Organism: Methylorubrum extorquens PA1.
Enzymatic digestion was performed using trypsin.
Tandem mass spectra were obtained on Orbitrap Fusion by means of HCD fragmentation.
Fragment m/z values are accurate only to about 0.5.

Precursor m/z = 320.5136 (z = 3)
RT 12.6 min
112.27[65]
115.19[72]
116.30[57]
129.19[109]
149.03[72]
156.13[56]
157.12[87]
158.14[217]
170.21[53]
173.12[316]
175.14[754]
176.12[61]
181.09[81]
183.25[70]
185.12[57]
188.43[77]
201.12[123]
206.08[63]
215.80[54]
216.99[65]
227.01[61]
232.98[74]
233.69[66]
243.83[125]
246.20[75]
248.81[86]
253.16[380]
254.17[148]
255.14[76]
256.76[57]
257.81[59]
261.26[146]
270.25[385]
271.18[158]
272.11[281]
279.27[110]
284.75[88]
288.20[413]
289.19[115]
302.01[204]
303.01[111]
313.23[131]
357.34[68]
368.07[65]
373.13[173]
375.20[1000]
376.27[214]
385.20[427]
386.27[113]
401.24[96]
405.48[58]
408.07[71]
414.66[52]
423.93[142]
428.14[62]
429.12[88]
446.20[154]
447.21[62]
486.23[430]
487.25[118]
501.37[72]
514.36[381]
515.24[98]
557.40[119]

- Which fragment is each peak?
  y1-H2O at 157.12, y1-NH3 at 158.14, y1 at 175.14, b4-H2O^2 at 248.81, b2-NH3 at 253.16, b2 at 270.25, y2 at 288.20, y3 at 375.20, y3 M+1 at 376.27, b3 at 385.20, b3 M+1 at 386.27, y7^2 at 423.93, y4 at 446.20, y4 M+1 at 447.21, b4 at 514.36, b4 M+1 at 515.24

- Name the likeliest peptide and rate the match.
  1. LRDEASLR - 99%

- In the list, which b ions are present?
  b2, b3 and b4.

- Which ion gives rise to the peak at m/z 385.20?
  The signal at m/z 385.20 is annotated b3: the first 3 residues (LRD), charge 1+.